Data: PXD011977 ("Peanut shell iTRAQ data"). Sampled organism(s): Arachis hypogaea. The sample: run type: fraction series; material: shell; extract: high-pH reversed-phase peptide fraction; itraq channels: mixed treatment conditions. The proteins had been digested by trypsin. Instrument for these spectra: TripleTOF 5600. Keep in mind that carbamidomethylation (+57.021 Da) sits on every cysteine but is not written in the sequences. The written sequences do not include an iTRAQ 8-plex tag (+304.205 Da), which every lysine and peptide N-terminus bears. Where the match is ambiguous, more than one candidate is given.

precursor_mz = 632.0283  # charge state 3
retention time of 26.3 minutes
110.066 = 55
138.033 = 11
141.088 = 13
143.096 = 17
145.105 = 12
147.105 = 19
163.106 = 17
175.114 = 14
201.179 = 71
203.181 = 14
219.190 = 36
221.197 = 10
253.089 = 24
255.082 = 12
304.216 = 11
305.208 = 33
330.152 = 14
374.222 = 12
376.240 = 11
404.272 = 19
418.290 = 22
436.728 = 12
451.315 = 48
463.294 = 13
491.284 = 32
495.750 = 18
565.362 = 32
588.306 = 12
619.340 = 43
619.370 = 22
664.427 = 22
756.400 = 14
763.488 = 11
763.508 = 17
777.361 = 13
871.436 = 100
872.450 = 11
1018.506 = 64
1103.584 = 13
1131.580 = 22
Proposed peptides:
1. WQHDFLVVNK 0.99
Elemental formula: C75[13C]14H136N22[15N]2O21
Error: -4.8 ppm
Matched intensity: 46%
Cleavages seen: 9 of 9
Fragment assignments: 451.315 -> y1, 565.362 -> y2, 664.427 -> y3, 763.488 -> y4, 491.284 -> b1, 619.340 -> b2, 756.400 -> b3, 871.436 -> b4, 1018.506 -> b5, 1131.580 -> b6, 463.294 -> a1, 1103.584 -> a6, 305.208 -> cleaved tag